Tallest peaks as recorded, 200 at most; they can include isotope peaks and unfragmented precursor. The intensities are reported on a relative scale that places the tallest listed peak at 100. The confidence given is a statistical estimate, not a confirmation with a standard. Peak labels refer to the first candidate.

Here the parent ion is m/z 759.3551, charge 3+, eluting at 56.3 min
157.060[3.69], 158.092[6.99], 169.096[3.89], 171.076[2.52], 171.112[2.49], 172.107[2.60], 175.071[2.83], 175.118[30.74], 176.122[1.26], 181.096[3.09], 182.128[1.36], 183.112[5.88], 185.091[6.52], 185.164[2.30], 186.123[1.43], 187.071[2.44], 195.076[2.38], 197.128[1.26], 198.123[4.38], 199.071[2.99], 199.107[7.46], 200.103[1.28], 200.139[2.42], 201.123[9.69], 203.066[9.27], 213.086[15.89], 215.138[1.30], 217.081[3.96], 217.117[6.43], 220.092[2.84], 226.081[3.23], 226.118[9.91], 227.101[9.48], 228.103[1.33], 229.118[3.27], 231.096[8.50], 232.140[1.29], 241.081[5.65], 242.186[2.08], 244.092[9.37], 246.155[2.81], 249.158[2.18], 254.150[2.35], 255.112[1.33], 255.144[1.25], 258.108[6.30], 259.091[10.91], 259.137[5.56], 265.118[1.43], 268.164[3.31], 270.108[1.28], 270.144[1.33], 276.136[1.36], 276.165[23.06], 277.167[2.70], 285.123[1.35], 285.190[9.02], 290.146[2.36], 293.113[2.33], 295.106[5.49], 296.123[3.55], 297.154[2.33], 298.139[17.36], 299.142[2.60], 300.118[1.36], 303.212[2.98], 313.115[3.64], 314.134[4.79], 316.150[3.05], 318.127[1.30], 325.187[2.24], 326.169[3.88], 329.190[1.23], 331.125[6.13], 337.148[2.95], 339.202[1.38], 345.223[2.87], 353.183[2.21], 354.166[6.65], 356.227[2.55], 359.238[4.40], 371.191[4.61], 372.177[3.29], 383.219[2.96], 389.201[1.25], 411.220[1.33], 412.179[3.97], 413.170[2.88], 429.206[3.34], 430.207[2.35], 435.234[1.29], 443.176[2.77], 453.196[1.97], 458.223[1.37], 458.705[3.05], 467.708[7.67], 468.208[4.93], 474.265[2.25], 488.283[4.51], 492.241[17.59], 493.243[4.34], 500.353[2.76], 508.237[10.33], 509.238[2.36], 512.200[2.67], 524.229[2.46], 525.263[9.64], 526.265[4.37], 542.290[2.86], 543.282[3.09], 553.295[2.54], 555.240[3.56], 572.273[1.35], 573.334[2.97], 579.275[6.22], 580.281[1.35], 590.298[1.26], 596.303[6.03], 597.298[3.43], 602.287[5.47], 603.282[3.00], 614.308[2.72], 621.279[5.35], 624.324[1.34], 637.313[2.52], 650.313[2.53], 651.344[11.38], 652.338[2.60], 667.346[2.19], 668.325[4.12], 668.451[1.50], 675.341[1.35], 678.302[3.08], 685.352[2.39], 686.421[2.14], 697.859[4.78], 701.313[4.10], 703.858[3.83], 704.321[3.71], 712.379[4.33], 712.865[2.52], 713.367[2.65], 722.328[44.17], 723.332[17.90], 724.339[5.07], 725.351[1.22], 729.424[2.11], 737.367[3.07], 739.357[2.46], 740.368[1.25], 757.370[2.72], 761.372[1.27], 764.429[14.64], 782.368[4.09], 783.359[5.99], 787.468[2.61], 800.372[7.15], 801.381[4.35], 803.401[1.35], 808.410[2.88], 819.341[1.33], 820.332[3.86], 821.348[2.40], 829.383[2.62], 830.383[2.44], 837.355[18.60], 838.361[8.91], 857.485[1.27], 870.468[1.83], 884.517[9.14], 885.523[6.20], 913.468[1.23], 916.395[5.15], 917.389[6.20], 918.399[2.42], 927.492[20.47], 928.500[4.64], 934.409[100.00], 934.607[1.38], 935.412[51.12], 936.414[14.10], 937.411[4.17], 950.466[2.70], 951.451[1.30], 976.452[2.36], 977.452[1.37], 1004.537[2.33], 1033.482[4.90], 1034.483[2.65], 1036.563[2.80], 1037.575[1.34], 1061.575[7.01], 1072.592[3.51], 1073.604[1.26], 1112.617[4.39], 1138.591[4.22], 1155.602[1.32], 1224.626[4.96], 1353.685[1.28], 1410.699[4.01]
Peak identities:
m/z 158.092: y1-NH3+
m/z 175.071: int. SD-CO
m/z 175.118: y1+
m/z 176.122: y1+ M+1
m/z 183.112: int. LS-H2O
m/z 185.091: int. PD-CO
m/z 187.071: int. AD
m/z 197.128: int. VP
m/z 199.071: int. DT-H2O
m/z 201.123: int. LS
m/z 203.066: int. SD
m/z 213.086: int. PD
m/z 217.081: int. DT
m/z 229.118: int. DL
m/z 231.096: a2+
m/z 241.081: b2-H2O+
m/z 244.092: int. DQ
m/z 258.108: int. AAD
m/z 259.091: b2+
m/z 259.137: y2-NH3+
m/z 276.165: y2+
m/z 277.167: y2+ M+1
m/z 285.190: int. IK(carb)
m/z 296.123: int. PDT-H2O
m/z 298.139: int. DLS-H2O
m/z 299.142: int. DLS-H2O M+1
m/z 300.118: int. TES-H2O
m/z 313.115: int. SDQ-H2O
m/z 314.134: int. PDT
m/z 316.150: int. DLS
m/z 318.127: int. TES
m/z 325.187: int. QVP
m/z 331.125: int. SDQ
m/z 354.166: b3-H2O+
m/z 356.227: int. IK(carb)A
m/z 371.191: int. AADL
m/z 372.177: b3+
m/z 429.206: int. K(carb)AAD
m/z 443.176: int. PDTE
m/z 458.705: y8-H2O++
m/z 467.708: y8++
m/z 468.208: y8++ M+1
m/z 492.241: y4+
m/z 493.243: y4+ M+1
m/z 508.237: y9-H2O++
m/z 525.263: b4-H2O+
m/z 526.265: b4-H2O+ M+1
m/z 543.282: b4+
m/z 572.273: y10-H2O++
m/z 596.303: b5-H2O+
m/z 603.282: y5-H2O+
m/z 614.308: b5+
m/z 621.279: y5+
m/z 667.346: b6-H2O+
m/z 668.325: b6-NH3+
m/z 685.352: b6+
m/z 704.321: y6-H2O+
m/z 722.328: y6+
m/z 723.332: y6+ M+1
m/z 724.339: y6+ M+2
m/z 782.368: b7-H2O+
m/z 783.359: b7-NH3+
m/z 800.372: b7+
m/z 801.381: b7+ M+1
m/z 819.341: y7-H2O+
m/z 820.332: y7-NH3+
m/z 837.355: y7+
m/z 838.361: y7+ M+1
m/z 913.468: b8+
m/z 916.395: y8-H2O+
m/z 917.389: y8-NH3+
m/z 918.399: y8-NH3+ M+1
m/z 934.409: y8+
m/z 935.412: y8+ M+1
m/z 936.414: y8+ M+2
m/z 937.411: y8+ M+3
m/z 1033.482: y9+
m/z 1034.483: y9+ M+1
Leading candidate: EEIK(carb)AADLSDQVPDTESETR
Probability correct: 0.90
Modified residues: carbamylation on K4 | Molecular formula: C92H150N26O41 | Monoisotopic mass: 2275.0452 Da | Mass error: -0.7 ppm | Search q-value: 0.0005 | Protein: Complement C3 (C3, A0A6I9IV73) | Protein positions: 961-980 | Measured neutral mass: 2275.043 Da | Order taken from the database: S9-Q11, S17-E18

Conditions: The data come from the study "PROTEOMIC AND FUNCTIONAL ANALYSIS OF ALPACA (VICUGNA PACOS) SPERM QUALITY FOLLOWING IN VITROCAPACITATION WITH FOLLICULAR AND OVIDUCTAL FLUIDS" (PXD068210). The sample was sourced from Vicugna pacos. Recorded for this sample: material: follicular fluid; time: preovulatory (7-9 mm follicles). Digestion was done with trypsin. Acquisition: HCD on Q Exactive.